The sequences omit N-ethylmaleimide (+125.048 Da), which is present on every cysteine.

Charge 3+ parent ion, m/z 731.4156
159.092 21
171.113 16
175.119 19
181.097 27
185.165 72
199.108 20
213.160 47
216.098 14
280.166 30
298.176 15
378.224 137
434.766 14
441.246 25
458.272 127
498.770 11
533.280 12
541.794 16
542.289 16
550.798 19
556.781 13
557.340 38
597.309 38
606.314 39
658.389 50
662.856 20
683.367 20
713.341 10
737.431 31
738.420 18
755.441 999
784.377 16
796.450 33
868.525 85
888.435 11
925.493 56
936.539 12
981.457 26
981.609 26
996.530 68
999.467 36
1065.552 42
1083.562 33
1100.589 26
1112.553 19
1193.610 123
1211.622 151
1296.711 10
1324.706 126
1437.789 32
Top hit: VIWFHLEASQIIPTVPVSR (prob. 0.99)
Modifications: none
Molecular formula: C104H162N26O26
Calculated mass: 2191.2154 Da
Mass error: +4.4 ppm
Backbone bonds with an ion: 13 of 18
From protein: Nuclear pore complex protein Nup205 (Nup205, Q8IQV9)
Location: 671-689
Stretches of unproven order: V1-I2, W3-H5, P16-S18
Interpreted peaks: 175.12 is y1, 458.27 is y4, 557.34 is y5, 658.39 is y6, 755.44 is y7, 378.22 is y7^2+, 868.53 is y8, 434.77 is y8^2+, 981.61 is y9, 213.16 is b2, 683.37 is b5, 796.45 is b6, 925.49 is b7, 996.53 is b8, 498.77 is b8^2+, 1083.56 is b9, 542.29 is b9^2+, 1211.62 is b10, 606.31 is b10^2+, 1324.71 is b11, 662.86 is b11^2+, 1437.79 is b12, 441.25 is y4-NH3, 737.43 is y7-H2O, 738.42 is y7-NH3, 1065.55 is b9-H2O, 533.28 is b9-H2O^2+, 1193.61 is b10-H2O, 597.31 is b10-H2O^2+, 185.17 is a2, 1296.71 is a11, 171.11 is internal-PT-CO, 181.10 is internal-PT-H2O, 199.11 is internal-PT, 216.10 is internal-SQ, 280.17 is internal-PTV-H2O, 298.18 is internal-PTV, 159.09 is imm(W)

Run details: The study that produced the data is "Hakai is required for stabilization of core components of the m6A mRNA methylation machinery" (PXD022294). Species sampled: Drosophila melanogaster. Experimental condition: strain: S2R+; material: cells; genotype: control knockdown (lacZ dsRNA). Peptides were generated by digestion with trypsin. Mass spectrometer: Q Exactive Plus. Fragmentation method: HCD.